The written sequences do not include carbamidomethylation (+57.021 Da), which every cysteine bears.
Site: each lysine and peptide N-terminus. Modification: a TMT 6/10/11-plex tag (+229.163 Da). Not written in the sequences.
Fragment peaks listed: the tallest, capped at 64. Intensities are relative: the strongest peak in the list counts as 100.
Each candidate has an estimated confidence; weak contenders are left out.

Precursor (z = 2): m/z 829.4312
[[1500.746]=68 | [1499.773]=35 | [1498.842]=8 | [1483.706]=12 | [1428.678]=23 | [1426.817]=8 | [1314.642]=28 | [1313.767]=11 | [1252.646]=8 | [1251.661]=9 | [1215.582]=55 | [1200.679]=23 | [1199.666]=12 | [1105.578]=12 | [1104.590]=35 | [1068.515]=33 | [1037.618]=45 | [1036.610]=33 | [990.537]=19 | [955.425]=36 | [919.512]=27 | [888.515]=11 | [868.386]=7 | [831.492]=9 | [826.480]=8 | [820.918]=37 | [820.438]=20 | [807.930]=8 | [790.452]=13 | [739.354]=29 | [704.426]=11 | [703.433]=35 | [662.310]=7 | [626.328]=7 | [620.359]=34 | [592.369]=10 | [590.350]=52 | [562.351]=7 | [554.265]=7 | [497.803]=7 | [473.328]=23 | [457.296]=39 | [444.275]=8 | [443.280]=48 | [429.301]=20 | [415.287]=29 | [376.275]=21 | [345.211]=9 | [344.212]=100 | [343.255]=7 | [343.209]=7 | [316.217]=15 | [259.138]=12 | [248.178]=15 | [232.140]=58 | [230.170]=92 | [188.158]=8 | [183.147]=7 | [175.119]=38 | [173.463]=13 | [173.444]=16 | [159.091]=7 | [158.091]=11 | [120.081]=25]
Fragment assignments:
175.119 → y1 +R
554.265 → y4 +FMT
739.354 → y6 +AN
868.386 → y7 +E
955.425 → y8 +S
1068.515 → y9 +L
1215.582 → y10 +F
1314.642 → y11 +V
344.212 → b1 +N
443.280 → b2 +V
590.350 → b3 +F
703.433 → b4 +L
790.452 → b5 +S
919.512 → b6 +E
990.537 → b7 +A
1104.590 → b8 +N
1251.661 → b9 +F
158.091 → y1-NH3
259.138 → y2-NH3
316.217 → a1
415.287 → a2
562.351 → a3
820.438 → parent-H2O(2+)
820.918 → parent-NH3(2+)
120.081 → Imm-F
230.170 → whole tag
Match: NVFLSEANFMTR [99%]
Molecular formula: C71[13C]4H117N18[15N]O21S | Calculated mass: 1656.8497 Da | Bond coverage: 10 of 11 | Taxon: Arabidopsis thaliana | Precursor neutral mass: 1656.848 Da

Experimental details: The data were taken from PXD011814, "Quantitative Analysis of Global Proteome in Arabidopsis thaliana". The sample analysed here came from Arabidopsis thaliana. Quantitative proteomics of Arabidopsis thaliana seedlings comparing the gr1 mutant with wild type. Samples were TMT 6-plex labelled, pooled and fractionated by high pH reverse-phase HPLC, so each run is one fraction of the mixed sample. Sample details: material: seedling. The peptides come from proteins digested with trypsin. MS/MS on Q Exactive, fragmentation by HCD.